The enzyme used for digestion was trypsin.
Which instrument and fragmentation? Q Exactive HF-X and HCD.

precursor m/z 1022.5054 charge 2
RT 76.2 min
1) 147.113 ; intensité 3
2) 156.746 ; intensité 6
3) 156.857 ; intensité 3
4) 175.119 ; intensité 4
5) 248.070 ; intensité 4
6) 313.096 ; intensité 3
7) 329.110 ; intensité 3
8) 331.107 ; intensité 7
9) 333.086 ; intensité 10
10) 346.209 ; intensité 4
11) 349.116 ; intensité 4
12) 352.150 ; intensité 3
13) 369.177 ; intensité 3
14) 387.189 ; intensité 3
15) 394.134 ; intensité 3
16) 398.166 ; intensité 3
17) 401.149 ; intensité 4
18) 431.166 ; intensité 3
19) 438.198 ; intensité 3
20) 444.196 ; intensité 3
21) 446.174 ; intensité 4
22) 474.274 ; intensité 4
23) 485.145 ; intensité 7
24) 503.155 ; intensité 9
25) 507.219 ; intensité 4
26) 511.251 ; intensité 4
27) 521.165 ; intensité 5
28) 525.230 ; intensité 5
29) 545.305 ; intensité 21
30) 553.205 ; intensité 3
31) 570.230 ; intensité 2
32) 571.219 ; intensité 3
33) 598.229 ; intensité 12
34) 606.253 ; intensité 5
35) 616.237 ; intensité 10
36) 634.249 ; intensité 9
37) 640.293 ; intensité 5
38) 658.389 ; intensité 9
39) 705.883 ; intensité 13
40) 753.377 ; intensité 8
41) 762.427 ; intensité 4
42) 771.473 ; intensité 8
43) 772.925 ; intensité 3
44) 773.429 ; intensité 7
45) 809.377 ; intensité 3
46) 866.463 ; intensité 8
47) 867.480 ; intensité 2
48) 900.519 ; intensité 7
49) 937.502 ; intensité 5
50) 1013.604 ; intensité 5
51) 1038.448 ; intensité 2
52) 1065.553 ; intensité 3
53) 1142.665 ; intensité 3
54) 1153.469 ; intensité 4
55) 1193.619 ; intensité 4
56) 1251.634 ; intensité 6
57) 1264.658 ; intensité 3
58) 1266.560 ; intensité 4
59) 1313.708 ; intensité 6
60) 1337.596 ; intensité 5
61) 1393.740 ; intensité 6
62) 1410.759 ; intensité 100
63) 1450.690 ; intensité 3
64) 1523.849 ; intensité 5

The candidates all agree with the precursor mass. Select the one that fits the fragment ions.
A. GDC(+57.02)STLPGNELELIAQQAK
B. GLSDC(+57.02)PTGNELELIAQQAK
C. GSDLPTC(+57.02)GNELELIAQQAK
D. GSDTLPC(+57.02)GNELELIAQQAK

A. In terms of matched b and y ions, the counts are 16 for A, 9 for B, 9 for C and 9 for D.

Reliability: almost certain
Peaks accounted for: y1 147.113, C(+57.02)S internal 248.070, C(+57.02)ST-H2O internal 331.107, b3 333.086, y3 346.209, C(+57.02)ST internal 349.116, PGNE internal 398.166, y4 474.274, b5-H2O 503.155, PGNEL internal 511.251, b5 521.165, y5 545.305, a6 606.253, b6-H2O 616.237, b6 634.249, PGNELE internal 640.293, y6 658.389, y13^2+ 705.883, y14^2+ 762.427, y7 771.473, y8 900.519, y9 1013.604, y12 1313.708, y13-NH3 1393.740, y13 1410.759, y14 1523.849